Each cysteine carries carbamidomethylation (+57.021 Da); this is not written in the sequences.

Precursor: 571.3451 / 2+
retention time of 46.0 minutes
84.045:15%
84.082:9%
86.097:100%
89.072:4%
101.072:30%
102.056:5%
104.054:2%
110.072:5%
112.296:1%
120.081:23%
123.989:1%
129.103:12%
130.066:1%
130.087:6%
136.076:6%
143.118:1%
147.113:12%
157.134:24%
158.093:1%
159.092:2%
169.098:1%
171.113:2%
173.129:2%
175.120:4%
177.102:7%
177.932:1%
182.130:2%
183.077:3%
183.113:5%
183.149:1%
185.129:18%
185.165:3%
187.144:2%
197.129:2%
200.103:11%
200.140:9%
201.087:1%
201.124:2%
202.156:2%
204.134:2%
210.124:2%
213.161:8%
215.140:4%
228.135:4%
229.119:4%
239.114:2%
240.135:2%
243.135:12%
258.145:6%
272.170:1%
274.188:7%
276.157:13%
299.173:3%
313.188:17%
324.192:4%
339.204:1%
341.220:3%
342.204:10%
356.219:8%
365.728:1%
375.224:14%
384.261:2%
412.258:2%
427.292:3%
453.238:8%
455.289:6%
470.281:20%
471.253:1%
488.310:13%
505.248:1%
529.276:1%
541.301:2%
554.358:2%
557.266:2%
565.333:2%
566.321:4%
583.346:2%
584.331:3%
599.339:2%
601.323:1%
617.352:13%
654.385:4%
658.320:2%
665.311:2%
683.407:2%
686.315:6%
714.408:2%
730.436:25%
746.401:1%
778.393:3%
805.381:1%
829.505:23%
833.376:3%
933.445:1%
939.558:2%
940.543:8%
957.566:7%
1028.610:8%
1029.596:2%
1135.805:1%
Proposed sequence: IAQVLEIVEK
ID confidence: 0.99
Modifications: none
Mass error: +0.2 ppm
Intensity explained: 76%
Protein: Uncharacterized protein (FUG_LOCUS562253, A0A4U9F2V4)
Protein positions: 89-98
Observed mass: 1140.676 Da
Ion assignments:
84.045: immonium E-H2O
84.082: immonium K-NH3
86.097: immonium L/I
101.072: immonium Q
102.056: immonium E
129.103: y1-H2O
130.087: y1-NH3
147.113: y1
157.134: a2
185.129: b2
185.165: VL-CO internal
200.103: AQ internal
200.140: QV-CO internal
201.124: VE-CO internal
213.161: VL internal
215.140: LE-CO internal
228.135: QV internal
229.119: VE internal
243.135: LE internal
258.145: y2-H2O
276.157: y2
299.173: AQV internal
313.188: b3
324.192: VLE-H2O internal
341.220: QVL internal
342.204: VLE internal
356.219: LEI internal
375.224: y3
384.261: a4
412.258: b4
455.289: VLEI internal
470.281: y8-H2O(2+)
488.310: y4
599.339: y5-H2O
617.352: y5
654.385: b6
730.436: y6
829.505: y7
939.558: y8-H2O
940.543: y8-NH3
957.566: y8
1028.610: y9

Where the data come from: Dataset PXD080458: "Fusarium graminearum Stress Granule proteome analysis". The origin of the sample is Fusarium graminearum. Sample details: extract: stress granule-enriched fraction. Protein digestion was performed with trypsin. MS/MS acquired on Q Exactive.